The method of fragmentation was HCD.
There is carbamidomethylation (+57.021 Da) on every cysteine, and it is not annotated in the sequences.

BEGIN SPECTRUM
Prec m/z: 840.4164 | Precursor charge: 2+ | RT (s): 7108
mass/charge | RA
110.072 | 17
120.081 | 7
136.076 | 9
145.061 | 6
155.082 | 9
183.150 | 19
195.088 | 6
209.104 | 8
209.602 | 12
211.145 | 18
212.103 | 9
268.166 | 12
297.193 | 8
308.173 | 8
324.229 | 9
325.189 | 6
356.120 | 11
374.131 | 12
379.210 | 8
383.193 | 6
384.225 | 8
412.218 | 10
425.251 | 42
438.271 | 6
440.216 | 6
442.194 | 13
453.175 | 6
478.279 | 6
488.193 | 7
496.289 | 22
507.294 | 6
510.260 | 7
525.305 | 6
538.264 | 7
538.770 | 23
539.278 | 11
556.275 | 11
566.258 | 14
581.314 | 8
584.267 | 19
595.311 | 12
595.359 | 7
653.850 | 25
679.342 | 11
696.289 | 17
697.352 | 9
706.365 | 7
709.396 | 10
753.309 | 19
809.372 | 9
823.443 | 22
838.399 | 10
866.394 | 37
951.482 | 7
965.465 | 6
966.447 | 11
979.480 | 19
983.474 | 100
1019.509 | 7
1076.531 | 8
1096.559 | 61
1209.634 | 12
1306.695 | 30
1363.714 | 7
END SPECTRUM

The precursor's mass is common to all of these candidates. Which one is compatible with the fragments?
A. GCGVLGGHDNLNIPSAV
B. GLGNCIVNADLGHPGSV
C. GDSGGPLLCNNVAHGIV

Option: C; peptide: GDSGGPLLCNNVAHGIV. Match counts for b and y ions: 2 for A, 1 for B and 14 for C.

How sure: 0.99
Peak assignments:
983.474	y9
1096.559	y10
425.251	y4
1306.695	y12
653.850	y12++
823.443	y8
496.289	y5
584.267	b7
183.150	int(PL-CO)
211.145	int(PL)
110.072	H immonium
566.258	b7-H2O
268.166	int(GPL)
374.131	b5
1209.634	y11
556.275	a7
966.447	y9-NH3
356.120	b5-H2O
679.342	b8-H2O
709.396	y7
212.103	int(GGP)
155.082	int(GP)
697.352	b8
324.229	int(PLL)
379.210	int(AHGI)
308.173	int(VAH)
209.104	int(AH)
1363.714	y13
595.359	y6
488.193	int(CNNV)
195.088	int(HG)
453.175	b6-H2O
325.189	int(GGPL)
145.061	a2